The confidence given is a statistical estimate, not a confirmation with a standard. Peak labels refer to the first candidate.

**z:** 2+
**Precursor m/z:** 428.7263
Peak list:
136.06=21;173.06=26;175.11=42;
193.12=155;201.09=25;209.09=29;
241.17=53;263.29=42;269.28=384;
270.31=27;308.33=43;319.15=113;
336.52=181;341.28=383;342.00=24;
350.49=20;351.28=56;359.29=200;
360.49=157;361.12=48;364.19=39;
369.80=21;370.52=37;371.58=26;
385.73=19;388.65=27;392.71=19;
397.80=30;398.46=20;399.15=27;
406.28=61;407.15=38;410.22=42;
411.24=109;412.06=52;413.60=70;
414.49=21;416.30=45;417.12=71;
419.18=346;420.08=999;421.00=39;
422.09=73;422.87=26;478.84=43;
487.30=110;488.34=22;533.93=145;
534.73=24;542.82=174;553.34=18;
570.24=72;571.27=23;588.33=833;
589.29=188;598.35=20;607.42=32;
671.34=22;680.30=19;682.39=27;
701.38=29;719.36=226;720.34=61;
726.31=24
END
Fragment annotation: 175.11 [y1], 269.28 [b2], 359.29 [y3], 420.08 [parent-H2O^2+], 487.30 [y4], 488.34 [y4 13C], 588.33 [y5], 589.29 [y5 13C], 682.39 [b6], 701.38 [y6-H2O], 719.36 [y6], 720.34 [y6 13C]
Leading candidate: HMTKPSR
ID confidence: 95%
Modified residues: none
Chemical formula: C35H61N13O10S
Calculated mass: 855.4385 Da
Backbone bonds with an ion: 5 of 6
Source protein: Large ribosomal subunit protein eL18 (BEMITA_LOCUS1320, A0A9P0EZA7)
Organism: Bemisia tabaci
Order taken from the database: P5-S6

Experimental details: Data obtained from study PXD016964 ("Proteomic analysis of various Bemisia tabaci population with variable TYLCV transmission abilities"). The origin of the sample is Bemisia tabaci. Sample conditions: material: whole adult insects; medium: cotton seedlings. Protease: trypsin. The peptides were measured on LTQ Orbitrap Velos. Fragment masses are of low resolution, good to about 0.5 m/z.